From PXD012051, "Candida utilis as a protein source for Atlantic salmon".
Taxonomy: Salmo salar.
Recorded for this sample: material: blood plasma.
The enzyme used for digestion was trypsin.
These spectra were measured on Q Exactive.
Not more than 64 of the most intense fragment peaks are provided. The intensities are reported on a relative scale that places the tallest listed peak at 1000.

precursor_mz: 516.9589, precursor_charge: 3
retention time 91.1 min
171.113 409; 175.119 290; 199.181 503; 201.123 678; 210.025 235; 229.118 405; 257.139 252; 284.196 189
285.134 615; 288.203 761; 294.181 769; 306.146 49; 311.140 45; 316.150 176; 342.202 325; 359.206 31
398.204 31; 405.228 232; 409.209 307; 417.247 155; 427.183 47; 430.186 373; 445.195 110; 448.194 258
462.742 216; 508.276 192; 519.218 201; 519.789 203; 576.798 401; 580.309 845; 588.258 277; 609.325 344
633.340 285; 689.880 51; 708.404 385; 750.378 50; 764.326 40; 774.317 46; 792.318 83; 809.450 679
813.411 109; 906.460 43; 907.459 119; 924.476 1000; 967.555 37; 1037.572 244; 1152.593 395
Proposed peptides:
  GLLLDIDTKYEIR | 99%
Mods: none
Formula: C70H117N17O22
Mass error: -0.7 ppm
Cleavages seen: 11 of 12
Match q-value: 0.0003
Source protein: Apolipoprotein B-100 (LOC106571178, A0A1S3M854)
Residues: 2054-2066
Protein's organism: Salmo salar
Order not shown by the fragments: G1-L2
Labelled peaks: 175.119: y1, 288.203: y2, 417.247: y3, 580.309: y4, 708.404: y5, 809.450: y6, 405.228: y6²⁺, 924.476: y7, 462.742: y7²⁺, 1037.572: y8, 1152.593: y9, 576.798: y9²⁺, 633.340: y10²⁺, 689.880: y11²⁺, 171.113: b2, 284.196: b3, 906.460: y7-H2O, 907.459: y7-NH3, 201.123: int(LD-CO), 229.118: int(LD), 342.202: int(LLD), 445.195: int(DIDT)